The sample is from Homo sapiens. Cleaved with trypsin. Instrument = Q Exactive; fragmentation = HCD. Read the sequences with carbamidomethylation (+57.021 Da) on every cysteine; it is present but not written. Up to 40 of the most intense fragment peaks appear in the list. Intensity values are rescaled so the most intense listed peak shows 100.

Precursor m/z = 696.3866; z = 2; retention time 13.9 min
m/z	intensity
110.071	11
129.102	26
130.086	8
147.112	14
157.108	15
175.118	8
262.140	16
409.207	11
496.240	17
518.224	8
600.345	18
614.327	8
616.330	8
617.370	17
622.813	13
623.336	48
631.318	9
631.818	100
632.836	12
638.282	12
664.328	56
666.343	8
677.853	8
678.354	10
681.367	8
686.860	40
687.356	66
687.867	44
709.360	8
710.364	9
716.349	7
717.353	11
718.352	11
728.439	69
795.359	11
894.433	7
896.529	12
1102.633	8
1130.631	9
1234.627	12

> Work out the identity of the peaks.
147.112 [y1]; 262.140 [y2]; 409.207 [y3]; 496.240 [y4]; 664.328 [y6]; 600.345 [b6]; 728.439 [b7]; 896.529 [b9]; 1130.631 [b11]; 623.336 [b12(2+)]; 129.102 [y1-H2O]; 130.086 [y1-NH3]; 614.327 [b12-H2O(2+)]; 1102.633 [a11]; 687.867 [p-NH3(2+)]; 518.224 [int. PASFD]

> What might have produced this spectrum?
RVTSGVKPASFDK
Confidence: 99%

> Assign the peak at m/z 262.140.
The peak at m/z 262.140 belongs to y2, i.e. the last 2 residues (DK), charge 1+.

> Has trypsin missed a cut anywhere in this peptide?
1 skipped, after R1.